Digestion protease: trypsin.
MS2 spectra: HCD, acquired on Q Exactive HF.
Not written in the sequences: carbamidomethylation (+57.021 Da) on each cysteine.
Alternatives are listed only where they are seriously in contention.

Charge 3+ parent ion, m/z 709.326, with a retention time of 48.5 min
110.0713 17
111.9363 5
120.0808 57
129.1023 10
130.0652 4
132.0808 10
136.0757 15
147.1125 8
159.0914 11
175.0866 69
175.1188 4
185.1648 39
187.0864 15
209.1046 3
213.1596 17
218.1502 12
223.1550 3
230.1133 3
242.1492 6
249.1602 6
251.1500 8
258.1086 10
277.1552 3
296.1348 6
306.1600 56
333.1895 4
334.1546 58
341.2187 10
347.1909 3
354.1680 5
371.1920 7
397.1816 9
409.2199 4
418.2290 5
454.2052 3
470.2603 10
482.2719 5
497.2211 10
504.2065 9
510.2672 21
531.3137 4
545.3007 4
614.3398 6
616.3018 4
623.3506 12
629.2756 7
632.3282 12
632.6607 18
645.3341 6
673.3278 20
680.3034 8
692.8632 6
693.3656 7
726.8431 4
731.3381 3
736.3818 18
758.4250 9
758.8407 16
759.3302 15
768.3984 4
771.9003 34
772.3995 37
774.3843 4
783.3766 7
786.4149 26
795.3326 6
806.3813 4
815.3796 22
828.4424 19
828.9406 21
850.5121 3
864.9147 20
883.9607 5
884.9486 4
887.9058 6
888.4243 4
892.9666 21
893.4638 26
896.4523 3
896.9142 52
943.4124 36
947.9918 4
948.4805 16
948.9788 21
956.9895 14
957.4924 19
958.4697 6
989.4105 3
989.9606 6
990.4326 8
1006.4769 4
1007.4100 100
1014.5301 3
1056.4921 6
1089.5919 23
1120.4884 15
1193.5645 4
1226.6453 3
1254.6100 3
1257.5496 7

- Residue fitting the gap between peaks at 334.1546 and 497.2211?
  That is a gap of 163.0665, so it matches tyrosine (Y) (residue mass 163.0633).

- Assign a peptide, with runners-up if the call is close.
  - FWYLTSAHIPDDAM[Oxidation]EGTR [near certain]

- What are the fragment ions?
  * 175.1188 = y1
* 333.1895 = y3
* 680.3034 = y6
* 795.3326 = y7
* 1007.4100 = y9
* 504.2065 = y9++
* 1120.4884 = y10
* 1257.5496 = y11
* 629.2756 = y11++
* 758.8407 = y14++
* 815.3796 = y15++
* 896.9142 = y16++
* 989.9606 = y17++
* 334.1546 = b2
* 497.2211 = b3
* 1006.4769 = b8
* 296.1348 = y5-H2O++
* 616.3018 = y6-CH4SO
* 943.4124 = y9-CH4SO
* 989.4105 = y9-H2O
* 1056.4921 = y10-CH4SO
* 726.8431 = y14-CH4SO++
* 783.3766 = y15-CH4SO++
* 806.3813 = y15-H2O++
* 864.9147 = y16-CH4SO++
* 887.9058 = y16-H2O++
* 306.1600 = a2
* 397.1816 = TSAH internal
* 409.2199 = SAHI internal
* 110.0713 = immonium H
* 120.0808 = immonium F
* 136.0757 = immonium Y
* 159.0914 = immonium W
Likely also present: VLQEIASGTHPFSQVLAEAK (3+, m/z 709.05): y1 147.1125, b2 213.1596, y2 218.1502, b3 341.2187, y3 347.1909, y4 418.2290, b4 470.2603, y5 531.3137, y10 1089.5919, y11 1226.6453